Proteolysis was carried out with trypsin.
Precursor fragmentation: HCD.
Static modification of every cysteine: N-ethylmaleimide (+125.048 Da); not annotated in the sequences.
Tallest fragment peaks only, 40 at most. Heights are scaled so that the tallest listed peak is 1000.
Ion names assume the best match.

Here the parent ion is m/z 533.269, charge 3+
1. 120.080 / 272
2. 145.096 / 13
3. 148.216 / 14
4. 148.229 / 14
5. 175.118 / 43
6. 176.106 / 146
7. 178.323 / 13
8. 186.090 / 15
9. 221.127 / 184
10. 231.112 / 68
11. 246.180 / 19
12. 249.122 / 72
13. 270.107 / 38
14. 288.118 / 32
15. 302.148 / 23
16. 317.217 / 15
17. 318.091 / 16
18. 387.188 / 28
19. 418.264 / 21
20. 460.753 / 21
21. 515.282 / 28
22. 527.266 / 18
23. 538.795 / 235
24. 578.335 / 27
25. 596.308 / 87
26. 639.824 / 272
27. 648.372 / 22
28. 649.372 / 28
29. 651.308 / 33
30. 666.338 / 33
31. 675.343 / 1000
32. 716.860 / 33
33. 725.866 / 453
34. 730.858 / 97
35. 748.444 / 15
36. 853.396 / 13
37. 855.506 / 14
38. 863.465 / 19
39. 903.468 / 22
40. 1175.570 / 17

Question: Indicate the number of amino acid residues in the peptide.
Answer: Number of residues: 14.

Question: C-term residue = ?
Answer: Arginine, symbol R.

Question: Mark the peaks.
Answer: {"y1 +R": 175.118, "y5": 651.308, "y7^2+ +LR": 460.753, "y9^2+ +GV": 538.795, "y10^2+ +D": 596.308, "y11^2+ +S": 639.824, "y12^2+ +A": 675.343, "y13^2+ +T": 725.866, "b2 +FT": 249.122, "y7-NH3": 903.468, "y12-H2O^2+": 666.338, "y13-H2O^2+": 716.860, "b2-H2O": 231.112, "b3-H2O": 302.148, "a2": 221.127, "precursor-H2O^3+": 527.266, "F immonium": 120.080}

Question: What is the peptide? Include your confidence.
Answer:
- FTASDGVLRPYSER	99%

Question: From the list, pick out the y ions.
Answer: y1, y5, y7, y9, y10, y11, y12 and y13.